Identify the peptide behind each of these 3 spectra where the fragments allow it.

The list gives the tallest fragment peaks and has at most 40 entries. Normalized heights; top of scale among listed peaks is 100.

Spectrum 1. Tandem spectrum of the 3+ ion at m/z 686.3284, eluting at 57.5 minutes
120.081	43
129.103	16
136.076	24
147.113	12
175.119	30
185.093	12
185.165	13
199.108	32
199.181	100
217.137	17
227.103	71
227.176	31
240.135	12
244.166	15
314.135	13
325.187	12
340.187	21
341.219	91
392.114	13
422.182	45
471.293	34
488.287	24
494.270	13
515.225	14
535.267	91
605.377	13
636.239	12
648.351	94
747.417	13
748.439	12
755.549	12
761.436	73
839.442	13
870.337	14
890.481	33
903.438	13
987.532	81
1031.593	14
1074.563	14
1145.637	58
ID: MLM[+15.9949]EDFSLSPEIILSC[+57.0215]R
How sure: tentative
Could also be: M[+15.9949]LMEDFSLSPEIILSC[+57.0215]R (tentative)
The peaks do not settle the modification site.
Ion assignments (best match):
  120.08 Imm-F
  175.12 y1
  185.09 internal SP
  199.11 internal PE-CO
  199.18 internal II-CO
  217.14 a2
  227.10 internal PE
  227.18 internal II
  314.14 internal SPE
  340.19 internal PEI
  392.11 internal M[+15.9949]ED
  422.18 y3
  494.27 y8 2+
  535.27 y4
  636.24 b5
  648.35 y5
  761.44 y6
  870.34 b7
  890.48 y7
  987.53 y8
  1074.56 y9

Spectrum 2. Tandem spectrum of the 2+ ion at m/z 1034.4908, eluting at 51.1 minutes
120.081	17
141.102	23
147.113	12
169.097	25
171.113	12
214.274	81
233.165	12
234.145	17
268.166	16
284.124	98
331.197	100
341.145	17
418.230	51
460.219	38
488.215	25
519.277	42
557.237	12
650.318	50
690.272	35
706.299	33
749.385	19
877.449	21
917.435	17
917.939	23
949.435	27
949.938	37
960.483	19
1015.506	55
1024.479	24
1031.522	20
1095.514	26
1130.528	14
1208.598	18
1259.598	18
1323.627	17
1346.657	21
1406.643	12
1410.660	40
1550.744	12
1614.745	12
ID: VAPADGFSDLAM[+15.9949]QVMTSPSK
How sure: firm
Ion assignments:
  120.08 Imm-F
  141.10 internal AP-CO
  147.11 y1
  169.10 internal AP
  171.11 b2
  234.15 y2
  268.17 b3
  284.12 internal PAD
  331.20 y3
  341.15 internal PADG
  418.23 y4
  460.22 internal LAM[+15.9949]Q
  488.22 internal PADGF
  519.28 y5
  650.32 y6
  749.39 y7
  877.45 y8
  917.44 y18-CH4SO 2+
  917.94 y18-CH4SO 2+ isotope
  949.44 y18 2+
  949.94 y18 2+ isotope
  960.48 y9-CH4SO
  1024.48 y9
  1031.52 y10-CH4SO
  1095.51 y10
  1208.60 y11
  1323.63 y12
  1346.66 y13-CH4SO
  1410.66 y13
  1550.74 y15-CH4SO
  1614.75 y15

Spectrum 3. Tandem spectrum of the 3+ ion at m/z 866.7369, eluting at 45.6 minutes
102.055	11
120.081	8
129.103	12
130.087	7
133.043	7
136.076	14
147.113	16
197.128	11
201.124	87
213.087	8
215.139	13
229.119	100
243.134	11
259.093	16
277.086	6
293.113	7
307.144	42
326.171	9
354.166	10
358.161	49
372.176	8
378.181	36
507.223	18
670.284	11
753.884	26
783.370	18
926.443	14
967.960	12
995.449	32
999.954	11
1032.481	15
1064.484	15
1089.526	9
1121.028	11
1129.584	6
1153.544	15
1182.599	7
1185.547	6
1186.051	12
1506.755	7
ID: VEELEM[+15.9949]TEDIRLEPDLYEAC[+57.0215]K
How sure: firm
Ion assignments:
  102.06 Imm-E
  129.10 y1-H2O
  130.09 y1-NH3
  133.04 Imm-C(cam)
  136.08 Imm-Y
  147.11 y1
  201.12 a2
  213.09 internal PD
  215.14 internal EL-CO
  229.12 b2
  243.13 internal EL
  259.09 internal EE
  277.09 internal EM[+15.9949]
  293.11 internal YE
  307.14 y2
  326.17 internal PDL
  354.17 internal EEL-H2O
  358.16 b3
  372.18 internal EEL
  378.18 y3
  507.22 y4
  670.28 y5
  753.88 y12 2+
  783.37 y6
  926.44 y15 2+
  967.96 y16-CH4SO 2+
  995.45 y8
  999.95 y16 2+
  1032.48 y17-CH4SO 2+
  1064.48 y17 2+
  1121.03 y18 2+
  1153.54 y19-CH4SO 2+
  1185.55 y19 2+
  1186.05 y19 2+ isotope
  1506.76 y12

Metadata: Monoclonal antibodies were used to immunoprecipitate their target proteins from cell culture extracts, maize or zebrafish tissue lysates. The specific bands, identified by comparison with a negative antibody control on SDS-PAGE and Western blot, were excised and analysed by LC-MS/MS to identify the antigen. Conditions of this sample: material: SDS-PAGE gel band of immunoprecipitate; treatment: immunoprecipitation with monoclonal antibody; extract: antibody pull-down, in-gel digest. Protease for the digest: trypsin. The fragments were produced by HCD.